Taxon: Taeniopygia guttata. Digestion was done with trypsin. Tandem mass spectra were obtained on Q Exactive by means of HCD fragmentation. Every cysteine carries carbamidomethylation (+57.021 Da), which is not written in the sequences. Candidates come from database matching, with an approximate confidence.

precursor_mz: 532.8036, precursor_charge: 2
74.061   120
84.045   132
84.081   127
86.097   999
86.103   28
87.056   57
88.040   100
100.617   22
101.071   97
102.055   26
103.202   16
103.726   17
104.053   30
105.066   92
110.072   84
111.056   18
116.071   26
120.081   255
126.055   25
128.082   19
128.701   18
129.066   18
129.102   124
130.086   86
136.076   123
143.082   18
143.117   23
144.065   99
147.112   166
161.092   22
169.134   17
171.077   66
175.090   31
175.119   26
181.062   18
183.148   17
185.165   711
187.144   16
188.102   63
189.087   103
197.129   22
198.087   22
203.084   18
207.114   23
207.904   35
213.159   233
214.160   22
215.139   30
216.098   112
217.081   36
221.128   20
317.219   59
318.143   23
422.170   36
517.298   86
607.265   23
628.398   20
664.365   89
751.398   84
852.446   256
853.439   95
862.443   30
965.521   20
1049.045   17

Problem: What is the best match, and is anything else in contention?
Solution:
  VLTSFGEAIK (secure, 99%)

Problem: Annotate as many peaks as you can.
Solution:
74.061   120 [imm(T)]
84.045   132 [imm(E-H2O)]
84.081   127 [imm(K-NH3)]
86.097   999 [imm(L/I)]
86.103   28 [unassigned]
87.056   57 [unassigned]
88.040   100 [unassigned]
100.617   22 [unassigned]
101.071   97 [unassigned]
102.055   26 [imm(E)]
103.202   16 [unassigned]
103.726   17 [unassigned]
104.053   30 [unassigned]
105.066   92 [unassigned]
110.072   84 [unassigned]
111.056   18 [unassigned]
116.071   26 [unassigned]
120.081   255 [imm(F)]
126.055   25 [unassigned]
128.082   19 [unassigned]
128.701   18 [unassigned]
129.066   18 [unassigned]
129.102   124 [y1-H2O]
130.086   86 [y1-NH3]
136.076   123 [unassigned]
143.082   18 [unassigned]
143.117   23 [unassigned]
144.065   99 [unassigned]
147.112   166 [y1]
161.092   22 [int TS-CO]
169.134   17 [unassigned]
171.077   66 [int TS-H2O]
175.090   31 [unassigned]
175.119   26 [unassigned]
181.062   18 [unassigned]
183.148   17 [unassigned]
185.165   711 [a2]
187.144   16 [int LT-CO]
188.102   63 [unassigned]
189.087   103 [int TS]
197.129   22 [int LT-H2O]
198.087   22 [unassigned]
203.084   18 [unassigned]
207.114   23 [unassigned]
207.904   35 [unassigned]
213.159   233 [b2]
214.160   22 [unassigned]
215.139   30 [int LT]
216.098   112 [unassigned]
217.081   36 [unassigned]
221.128   20 [unassigned]
317.219   59 [unassigned]
318.143   23 [unassigned]
422.170   36 [unassigned]
517.298   86 [y5]
607.265   23 [unassigned]
628.398   20 [unassigned]
664.365   89 [y6]
751.398   84 [y7]
852.446   256 [y8]
853.439   95 [unassigned]
862.443   30 [unassigned]
965.521   20 [y9]
1049.045   17 [unassigned]

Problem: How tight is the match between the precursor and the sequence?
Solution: Computed m/z 532.8030, giving +1.2 ppm error.

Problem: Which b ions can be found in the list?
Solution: b2.

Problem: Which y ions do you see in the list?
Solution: y1, y5, y6, y7, y8 and y9.

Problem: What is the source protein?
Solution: Hemoglobin subunit beta (LOC100222646, A0A674H620), residues 125 to 134.